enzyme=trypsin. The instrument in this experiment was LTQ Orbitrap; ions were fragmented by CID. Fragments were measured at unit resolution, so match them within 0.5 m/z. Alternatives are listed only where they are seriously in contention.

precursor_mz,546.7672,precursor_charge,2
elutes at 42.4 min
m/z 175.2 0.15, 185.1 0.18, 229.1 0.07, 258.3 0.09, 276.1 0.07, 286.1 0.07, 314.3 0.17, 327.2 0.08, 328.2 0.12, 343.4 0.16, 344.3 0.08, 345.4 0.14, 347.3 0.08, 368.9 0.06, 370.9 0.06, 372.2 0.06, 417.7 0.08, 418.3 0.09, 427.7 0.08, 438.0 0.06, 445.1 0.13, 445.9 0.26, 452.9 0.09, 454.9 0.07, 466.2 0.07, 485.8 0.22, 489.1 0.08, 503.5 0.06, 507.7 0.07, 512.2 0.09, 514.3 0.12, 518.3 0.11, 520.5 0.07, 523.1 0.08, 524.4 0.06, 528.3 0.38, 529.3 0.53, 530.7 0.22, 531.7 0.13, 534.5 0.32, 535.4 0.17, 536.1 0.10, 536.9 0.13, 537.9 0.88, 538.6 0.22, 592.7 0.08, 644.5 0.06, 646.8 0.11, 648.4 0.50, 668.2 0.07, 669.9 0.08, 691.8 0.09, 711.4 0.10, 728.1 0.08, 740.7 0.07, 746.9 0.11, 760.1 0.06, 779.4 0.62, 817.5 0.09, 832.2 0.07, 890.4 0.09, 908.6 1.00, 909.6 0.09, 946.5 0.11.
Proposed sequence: ALEMTEAAEK (99%)
Chemical formula: C45H77N11O18S; Theoretical neutral mass: 1091.5169 Da; Matched intensity: 46%; Bonds covered: 7 of 9; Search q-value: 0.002; Source protein: Gfo/Idh/MocA family oxidoreductase (E0H31_15710, A0A8G2IXT0); Protein positions: 102-111; Stretches of unproven order: A1-L2, T5-E6
Peak assignments:
* 185.1 = b2
* 276.1 = y2
* 286.1 = a3
* 314.3 = b3
* 347.3 = y3
* 418.3 = y4
* 445.1 = b4
* 454.9 = y8^2
* 528.3 = b5-H2O
* 537.9 = p-H2O^2
* 648.4 = y6
* 779.4 = y7
* 817.5 = b8
* 890.4 = y8-H2O
* 908.6 = y8
* 909.6 = y8 iso1
* 946.5 = b9